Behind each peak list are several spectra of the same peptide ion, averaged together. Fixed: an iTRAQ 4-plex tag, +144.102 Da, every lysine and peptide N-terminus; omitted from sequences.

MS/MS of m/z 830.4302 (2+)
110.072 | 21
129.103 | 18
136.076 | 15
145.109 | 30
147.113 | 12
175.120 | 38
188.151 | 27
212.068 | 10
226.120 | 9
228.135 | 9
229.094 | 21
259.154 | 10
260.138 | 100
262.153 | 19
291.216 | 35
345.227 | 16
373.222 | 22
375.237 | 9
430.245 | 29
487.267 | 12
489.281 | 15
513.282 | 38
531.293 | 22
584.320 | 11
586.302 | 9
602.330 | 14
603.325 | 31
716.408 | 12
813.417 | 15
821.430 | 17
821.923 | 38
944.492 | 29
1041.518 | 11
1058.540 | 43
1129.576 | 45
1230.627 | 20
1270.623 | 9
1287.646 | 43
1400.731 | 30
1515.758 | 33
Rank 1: DLGTANNNINNISR
How sure: 0.99
Alternative assignments: none close
Molecular formula: C64[13C]3H114N23[15N]O25; Monoisotopic mass: 1658.8458 Da
Assignments: 175.120 y1 +R; 262.153 y2 +S; 375.237 y3 +I; 489.281 y4 +N; 603.325 y5 +N; 716.408 y6 +I; 1058.540 y9 +NNN; 1129.576 y10 +A; 1230.627 y11 +T; 1287.646 y12 +G; 1400.731 y13 +L; 260.138 b1 +D; 373.222 b2 +L; 430.245 b3 +G; 531.293 b4 +T; 602.330 b5 +A; 586.302 y5-NH3; 1041.518 y9-NH3; 1270.623 y12-NH3; 513.282 b4-H2O; 584.320 b5-H2O; 345.227 a2; 821.430 p-H2O(2+); 821.923 p-NH3(2+); 228.135 internal NI; 229.094 internal NN; 145.109 intact tag

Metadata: Species sampled: Plasmodium falciparum. Fragmentation was done with HCD.